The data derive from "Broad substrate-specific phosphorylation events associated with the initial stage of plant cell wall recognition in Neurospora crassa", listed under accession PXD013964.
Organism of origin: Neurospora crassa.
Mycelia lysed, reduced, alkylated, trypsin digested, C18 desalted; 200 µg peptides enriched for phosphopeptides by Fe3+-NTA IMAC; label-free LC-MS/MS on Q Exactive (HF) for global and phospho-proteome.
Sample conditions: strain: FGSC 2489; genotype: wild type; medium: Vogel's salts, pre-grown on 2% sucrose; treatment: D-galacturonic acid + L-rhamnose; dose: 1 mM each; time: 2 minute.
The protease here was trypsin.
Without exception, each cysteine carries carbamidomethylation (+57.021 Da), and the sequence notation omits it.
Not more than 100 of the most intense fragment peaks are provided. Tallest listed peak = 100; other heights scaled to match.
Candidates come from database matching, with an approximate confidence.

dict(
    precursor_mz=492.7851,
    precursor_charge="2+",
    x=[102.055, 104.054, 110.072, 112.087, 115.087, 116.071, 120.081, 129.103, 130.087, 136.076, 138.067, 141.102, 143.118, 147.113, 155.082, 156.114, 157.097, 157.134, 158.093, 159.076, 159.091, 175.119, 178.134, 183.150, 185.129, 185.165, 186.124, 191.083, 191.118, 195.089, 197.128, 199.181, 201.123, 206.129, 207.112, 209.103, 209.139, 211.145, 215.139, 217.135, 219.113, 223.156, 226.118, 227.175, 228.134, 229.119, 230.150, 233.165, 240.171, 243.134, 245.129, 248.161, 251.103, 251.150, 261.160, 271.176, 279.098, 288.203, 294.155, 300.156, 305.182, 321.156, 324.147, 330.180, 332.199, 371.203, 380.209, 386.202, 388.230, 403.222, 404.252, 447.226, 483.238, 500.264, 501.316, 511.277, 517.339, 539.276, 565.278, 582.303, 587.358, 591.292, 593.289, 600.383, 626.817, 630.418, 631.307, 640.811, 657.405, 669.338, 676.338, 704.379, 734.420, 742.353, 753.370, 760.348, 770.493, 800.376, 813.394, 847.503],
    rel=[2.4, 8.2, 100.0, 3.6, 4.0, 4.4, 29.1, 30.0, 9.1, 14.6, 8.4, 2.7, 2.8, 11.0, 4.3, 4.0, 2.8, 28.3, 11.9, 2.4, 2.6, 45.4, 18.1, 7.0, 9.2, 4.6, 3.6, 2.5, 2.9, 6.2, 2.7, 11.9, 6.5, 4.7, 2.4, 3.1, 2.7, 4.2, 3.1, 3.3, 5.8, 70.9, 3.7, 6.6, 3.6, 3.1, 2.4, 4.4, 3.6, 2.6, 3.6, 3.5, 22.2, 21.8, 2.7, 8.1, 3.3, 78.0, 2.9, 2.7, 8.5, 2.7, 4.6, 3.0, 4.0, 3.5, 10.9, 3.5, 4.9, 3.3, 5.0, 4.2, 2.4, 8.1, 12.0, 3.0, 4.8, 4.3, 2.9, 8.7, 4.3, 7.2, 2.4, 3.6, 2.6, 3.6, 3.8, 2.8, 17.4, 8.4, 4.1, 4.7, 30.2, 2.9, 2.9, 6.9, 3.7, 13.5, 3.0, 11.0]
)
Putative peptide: HIFAIDLR
Confidence in the match: 99%
Molecular formula: C46H73N13O11 | Explained intensity: 54% | Backbone bonds with an ion: 4 of 7 | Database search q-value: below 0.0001 | Protein match: Mitochondrial hydrolase (NCU01454, A3RNH6) | Measured neutral mass: 983.556 Da
Peak assignments:
m/z 110.072: immonium H
m/z 112.087: immonium R-NH3
m/z 120.081: immonium F
m/z 157.134: int(AI-CO)
m/z 158.093: y(1)-NH3
m/z 175.119: y(1)
m/z 185.129: int(AI)
m/z 191.118: int(FA-CO)
m/z 201.123: int(ID-CO)
m/z 219.113: int(FA)
m/z 223.156: a(2)
m/z 229.119: int(ID)
m/z 233.165: int(IF-CO)
m/z 251.150: b(2)
m/z 261.160: int(IF)
m/z 271.176: y(2)-NH3
m/z 288.203: y(2)
m/z 300.156: int(AID)
m/z 332.199: int(IFA)
m/z 380.209: b(3)-H2O
m/z 386.202: y(3)-NH3
m/z 447.226: int(FAID)
m/z 734.420: y(6)
m/z 847.503: y(7)